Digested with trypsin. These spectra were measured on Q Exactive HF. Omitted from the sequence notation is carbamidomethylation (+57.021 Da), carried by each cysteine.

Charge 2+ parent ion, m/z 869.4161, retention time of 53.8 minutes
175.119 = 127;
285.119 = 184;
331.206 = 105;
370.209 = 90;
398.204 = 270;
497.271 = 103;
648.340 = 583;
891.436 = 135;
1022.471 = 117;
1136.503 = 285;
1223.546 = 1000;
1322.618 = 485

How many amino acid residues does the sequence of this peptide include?
17 residues in total.

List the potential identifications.
GSGTLVSNMQDGPYGVR - 99%

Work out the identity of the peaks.
ion	m/z
y1	175.119
b4-H2O	285.119
y3	331.206
b5-H2O	398.204
b6-H2O	497.271
y6	648.340
y8	891.436
y9	1022.471
y10	1136.503
y11	1223.546
y12	1322.618